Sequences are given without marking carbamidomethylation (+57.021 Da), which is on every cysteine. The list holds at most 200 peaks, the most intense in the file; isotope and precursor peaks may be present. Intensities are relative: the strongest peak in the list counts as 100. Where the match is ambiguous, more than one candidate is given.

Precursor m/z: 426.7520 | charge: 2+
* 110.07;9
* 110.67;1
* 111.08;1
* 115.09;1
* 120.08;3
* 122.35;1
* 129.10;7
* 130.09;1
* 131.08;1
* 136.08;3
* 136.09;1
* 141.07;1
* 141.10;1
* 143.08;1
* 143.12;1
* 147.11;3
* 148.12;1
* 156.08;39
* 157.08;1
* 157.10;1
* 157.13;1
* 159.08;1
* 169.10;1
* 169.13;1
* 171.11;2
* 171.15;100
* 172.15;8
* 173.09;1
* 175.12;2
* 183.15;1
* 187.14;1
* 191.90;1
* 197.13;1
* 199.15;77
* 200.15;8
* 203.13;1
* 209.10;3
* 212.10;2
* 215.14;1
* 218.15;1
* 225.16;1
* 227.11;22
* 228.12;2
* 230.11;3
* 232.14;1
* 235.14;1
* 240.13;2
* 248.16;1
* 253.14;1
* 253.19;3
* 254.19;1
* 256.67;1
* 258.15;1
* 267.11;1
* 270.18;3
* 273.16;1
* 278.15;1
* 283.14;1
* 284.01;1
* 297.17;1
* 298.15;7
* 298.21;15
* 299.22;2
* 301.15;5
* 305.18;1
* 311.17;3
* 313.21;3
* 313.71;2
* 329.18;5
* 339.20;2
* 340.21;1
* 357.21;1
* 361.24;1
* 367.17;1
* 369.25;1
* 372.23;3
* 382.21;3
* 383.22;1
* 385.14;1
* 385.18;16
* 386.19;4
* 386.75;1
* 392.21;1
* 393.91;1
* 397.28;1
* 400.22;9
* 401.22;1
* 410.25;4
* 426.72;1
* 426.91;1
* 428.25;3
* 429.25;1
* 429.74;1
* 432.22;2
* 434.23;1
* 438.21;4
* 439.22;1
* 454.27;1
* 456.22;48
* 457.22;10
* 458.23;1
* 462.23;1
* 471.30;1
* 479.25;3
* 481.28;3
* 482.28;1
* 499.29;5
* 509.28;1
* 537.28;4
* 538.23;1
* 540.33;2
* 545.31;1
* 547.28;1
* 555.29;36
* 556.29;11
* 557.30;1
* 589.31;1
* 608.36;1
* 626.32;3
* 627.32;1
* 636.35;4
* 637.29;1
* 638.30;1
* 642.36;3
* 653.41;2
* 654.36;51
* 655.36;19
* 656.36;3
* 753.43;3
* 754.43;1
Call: VVVVASAAH (99%)
Theoretical neutral mass: 851.4865 Da
Bonds covered: 8 of 8
From protein: Dehydrogenase/reductase SDR family member 13 (DHRS13, Q6UX07)
Residues: 165-173
Organism: Homo sapiens
Neutral mass: 851.489 Da
Stretches of unproven order: none
Explained peaks: y1 = 156.08 | y2 = 227.11 | y3 = 298.15 | y4 = 385.18 | y5 = 456.22 | y6 = 555.29 | y6++ = 278.15 | y7 = 654.36 | y8 = 753.43 | b2 = 199.15 | b3 = 298.21 | b4 = 397.28 | y2-H2O = 209.10 | y4-H2O = 367.17 | y5-H2O = 438.21 | y6-H2O = 537.28 | y7-H2O = 636.35 | a2 = 171.15 | int AS-CO = 131.08 | int AS-H2O = 141.07 | int AA = 143.08 | int VA-CO = 143.12 | int AS = 159.08 | int VA = 171.11 | int ASA-H2O = 212.10 | int ASA = 230.11 | int VAS-H2O = 240.13 | int VAS = 258.15 | int VVA = 270.18 | int ASAA = 301.15 | int VASA = 329.18 | int VVAS = 357.21 | Imm-H = 110.07 | Imm-H isotope = 111.08 | y1 isotope = 157.08 | a2 isotope = 172.15 | b2 isotope = 200.15 | y2 isotope = 228.12 | b3 isotope = 299.22 | y4 isotope = 386.19 | y5-H2O isotope = 439.22 | y5 isotope = 457.22 | y5 2nd isotope = 458.23 | y6 isotope = 556.29 | y6 2nd isotope = 557.30 | y7 isotope = 655.36 | y7 2nd isotope = 656.36 | y8 isotope = 754.43

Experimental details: The sample material stems from Homo sapiens. Acquired with HCD fragmentation.